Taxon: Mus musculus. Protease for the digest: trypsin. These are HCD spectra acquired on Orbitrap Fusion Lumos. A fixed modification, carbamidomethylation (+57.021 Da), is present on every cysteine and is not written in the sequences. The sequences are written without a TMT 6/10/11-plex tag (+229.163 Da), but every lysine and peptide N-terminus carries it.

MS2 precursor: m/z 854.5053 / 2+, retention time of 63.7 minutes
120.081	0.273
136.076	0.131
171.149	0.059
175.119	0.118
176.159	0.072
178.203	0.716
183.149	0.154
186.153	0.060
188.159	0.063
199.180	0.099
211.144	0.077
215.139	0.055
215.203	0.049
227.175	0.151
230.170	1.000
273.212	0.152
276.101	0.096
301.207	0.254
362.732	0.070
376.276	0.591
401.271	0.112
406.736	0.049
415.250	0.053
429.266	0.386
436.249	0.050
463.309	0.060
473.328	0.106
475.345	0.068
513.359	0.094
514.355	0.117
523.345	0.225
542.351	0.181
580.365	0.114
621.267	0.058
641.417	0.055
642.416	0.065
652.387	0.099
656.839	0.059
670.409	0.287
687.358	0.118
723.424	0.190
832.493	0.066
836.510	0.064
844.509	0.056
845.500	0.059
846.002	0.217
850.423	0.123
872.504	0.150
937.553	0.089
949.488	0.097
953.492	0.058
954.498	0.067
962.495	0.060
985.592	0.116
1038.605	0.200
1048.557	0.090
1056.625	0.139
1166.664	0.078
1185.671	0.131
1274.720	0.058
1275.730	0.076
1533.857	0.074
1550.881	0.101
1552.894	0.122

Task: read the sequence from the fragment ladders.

Precursor (2+) at m/z 854.5053: neutral mass 1706.996 Da.

Series: y; read from: C-terminus; start: water plus a proton (19.018):
y1 376.276: +357.258 = K(+229.16)
y2 523.345: +147.069 = F
y3 652.387: +129.042 = E
y4 723.424: +71.037 = A
y5 836.510: +113.086 = L/I
y6 937.553: +101.043 = T
y7 1038.605: +101.052 = T
y8 1166.664: +128.059 = Q
Last y -> MH+ (whole peptide): 541.34 = a gap, left open

The b ions, taken from the N-terminus, build up from a proton (1.007):
b1 301.207: +300.200 = A with the terminal +229.16
b2 429.266: +128.059 = Q
b3 542.351: +113.085 = L/I
b4 670.409: +128.058 = Q
b6 872.504: +202.095 = a gap that could be A + M, or T + T
b7 985.592: +113.088 = L/I
b8 1056.625: +71.033 = A
b9 1185.671: +129.046 = E
Last b ion to whole peptide (MH+, less water): 504.32 = a gap that could be F + K(+229.16)

Assigned peptide AQLQTTLAEFK, theoretical mass 1706.997 Da. These steps cannot tell L from I.

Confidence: 99%
What each peak is:
230.170 → cleaved tag
376.276 → y(1)
429.266 → b(2)
670.409 → b(4)
120.081 → imm(F)
301.207 → b(1)
523.345 → y(2)
1038.605 → y(7)
723.424 → y(4)
542.351 → b(3)
273.212 → a(1)
872.504 → b(6)
1056.625 → b(8)
1185.671 → b(9)
514.355 → a(3)
985.592 → b(7)
401.271 → a(2)
652.387 → y(3)
937.553 → y(6)
1166.664 → y(8)
642.416 → a(4)
836.510 → y(5)
845.500 → p-18^2
844.509 → a(6)
215.139 → int TL